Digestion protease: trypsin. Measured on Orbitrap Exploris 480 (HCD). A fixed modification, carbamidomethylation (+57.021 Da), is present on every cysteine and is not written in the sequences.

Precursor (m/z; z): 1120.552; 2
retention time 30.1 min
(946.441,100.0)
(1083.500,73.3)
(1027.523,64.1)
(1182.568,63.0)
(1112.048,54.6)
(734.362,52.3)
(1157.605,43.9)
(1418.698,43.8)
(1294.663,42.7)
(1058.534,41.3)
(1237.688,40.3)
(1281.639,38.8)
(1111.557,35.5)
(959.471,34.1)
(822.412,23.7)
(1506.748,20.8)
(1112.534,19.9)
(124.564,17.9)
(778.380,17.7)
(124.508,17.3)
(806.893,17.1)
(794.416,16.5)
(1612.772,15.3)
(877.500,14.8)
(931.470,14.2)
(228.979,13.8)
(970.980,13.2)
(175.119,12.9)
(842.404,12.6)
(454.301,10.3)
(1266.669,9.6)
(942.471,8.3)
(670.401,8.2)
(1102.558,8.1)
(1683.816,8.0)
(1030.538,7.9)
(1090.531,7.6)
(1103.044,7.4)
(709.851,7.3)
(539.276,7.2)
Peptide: ADIGSLAGHHVVHPDTMAAANR
Probability correct: 99%
Close rivals: nothing close
Modified residues: none | Formula: C94H150N32O30S | Bond coverage: 13 of 21 | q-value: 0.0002 | Order not fixed by the main ion series: A1-D2, S5-L6, P14-D15, T16-N21
Explained peaks: y1 (175.119), y7 (734.362), y9 (946.441), y10 (1083.500), y11 (1182.568), y12 (1281.639), y13 (1418.698), y13++ (709.851), y14++ (778.380), y15 (1612.772), y15++ (806.893), y16 (1683.816), y16++ (842.404), y18++ (942.471), y19++ (970.980), y20++ (1027.523), b9 (822.412), b10 (959.471), b11 (1058.534), b12 (1157.605), b13 (1294.663), b15 (1506.748), a9 (794.416), a10 (931.470), a11 (1030.538), a13 (1266.669), prec-H2O++ (1111.557), prec-NH3++ (1112.048)